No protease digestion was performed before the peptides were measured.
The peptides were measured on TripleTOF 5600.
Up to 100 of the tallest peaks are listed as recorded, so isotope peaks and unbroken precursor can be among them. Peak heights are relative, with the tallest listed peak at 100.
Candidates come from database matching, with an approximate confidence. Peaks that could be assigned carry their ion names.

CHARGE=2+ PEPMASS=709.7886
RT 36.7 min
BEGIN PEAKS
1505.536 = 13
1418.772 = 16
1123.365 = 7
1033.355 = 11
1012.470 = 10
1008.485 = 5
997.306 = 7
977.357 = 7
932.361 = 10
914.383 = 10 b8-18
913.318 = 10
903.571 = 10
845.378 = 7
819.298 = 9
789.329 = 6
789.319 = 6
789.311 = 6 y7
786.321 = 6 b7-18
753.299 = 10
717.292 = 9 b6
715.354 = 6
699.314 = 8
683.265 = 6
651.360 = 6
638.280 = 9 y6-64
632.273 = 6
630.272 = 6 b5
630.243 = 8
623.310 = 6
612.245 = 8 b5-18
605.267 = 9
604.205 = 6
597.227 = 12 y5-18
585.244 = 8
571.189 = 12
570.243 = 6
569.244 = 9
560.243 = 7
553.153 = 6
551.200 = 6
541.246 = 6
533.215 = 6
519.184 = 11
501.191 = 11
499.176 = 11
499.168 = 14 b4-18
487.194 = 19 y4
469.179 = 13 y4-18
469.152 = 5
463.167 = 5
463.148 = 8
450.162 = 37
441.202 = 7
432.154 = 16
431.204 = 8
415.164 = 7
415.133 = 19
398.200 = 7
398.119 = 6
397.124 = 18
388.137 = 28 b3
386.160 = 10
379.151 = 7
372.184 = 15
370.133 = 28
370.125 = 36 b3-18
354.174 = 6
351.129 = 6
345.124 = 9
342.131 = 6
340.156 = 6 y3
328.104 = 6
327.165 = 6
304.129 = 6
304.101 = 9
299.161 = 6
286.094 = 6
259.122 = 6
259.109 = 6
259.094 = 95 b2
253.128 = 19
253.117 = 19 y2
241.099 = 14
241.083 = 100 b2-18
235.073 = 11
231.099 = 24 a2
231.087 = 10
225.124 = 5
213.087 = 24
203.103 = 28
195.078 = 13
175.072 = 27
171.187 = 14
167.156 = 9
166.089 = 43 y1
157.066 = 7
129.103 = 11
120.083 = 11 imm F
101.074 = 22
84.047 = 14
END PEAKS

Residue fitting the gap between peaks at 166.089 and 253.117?
With a residue mass of 87.032, serine (S) matches the gap of 87.028.

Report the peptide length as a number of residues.
Length: 12 residues.

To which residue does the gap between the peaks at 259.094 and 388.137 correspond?
A residue mass of 129.043, that of glutamate (E), matches the observed gap of 129.043.

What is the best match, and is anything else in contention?
EEEELSSQM[+15.9949]SSF 0.99

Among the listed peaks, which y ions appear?
y1, y2, y3, y4 and y7.

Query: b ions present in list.
b2, b3, b5 and b6.

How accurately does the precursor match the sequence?
The theoretical m/z is 709.7850, which gives an error of +5.0 ppm.